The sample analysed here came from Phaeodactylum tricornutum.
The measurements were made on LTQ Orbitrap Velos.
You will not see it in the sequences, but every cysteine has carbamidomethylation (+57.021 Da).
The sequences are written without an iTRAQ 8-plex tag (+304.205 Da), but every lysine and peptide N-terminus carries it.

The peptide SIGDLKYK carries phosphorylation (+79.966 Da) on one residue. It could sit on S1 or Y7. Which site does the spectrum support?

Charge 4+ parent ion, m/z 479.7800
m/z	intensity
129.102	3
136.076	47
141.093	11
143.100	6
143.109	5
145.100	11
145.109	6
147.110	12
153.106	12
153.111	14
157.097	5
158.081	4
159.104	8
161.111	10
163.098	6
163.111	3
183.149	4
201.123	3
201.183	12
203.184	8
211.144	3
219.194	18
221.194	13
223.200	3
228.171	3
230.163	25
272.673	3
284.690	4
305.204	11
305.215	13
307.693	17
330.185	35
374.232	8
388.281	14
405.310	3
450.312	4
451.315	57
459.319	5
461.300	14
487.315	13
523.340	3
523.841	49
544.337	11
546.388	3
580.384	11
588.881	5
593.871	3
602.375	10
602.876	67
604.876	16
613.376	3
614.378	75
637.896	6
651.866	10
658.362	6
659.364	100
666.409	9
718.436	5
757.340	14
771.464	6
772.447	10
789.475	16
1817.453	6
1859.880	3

The peptide is S[Phospho]IGDLKYK, with the modification on S1. S1 accounts for y2^2 at 307.693, y3^2 at 523.841 and y2 at 614.378, which Y7 cannot do.

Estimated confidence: confident, 99%
Peaks accounted for: 659.364 -> b4-98; 614.378 -> y2; 602.876 -> b6-98^2; 451.315 -> y1; 523.841 -> y3^2; 136.076 -> immonium Y; 307.693 -> y2^2; 757.340 -> b4; 305.215 -> cleaved tag; 487.315 -> b2-98; 544.337 -> b3-98; 580.384 -> y4^2; 651.866 -> b6^2; 772.447 -> b5-98; 666.409 -> y6^2; 637.896 -> y5^2; 718.436 -> internal-GDLK; 546.388 -> internal-LK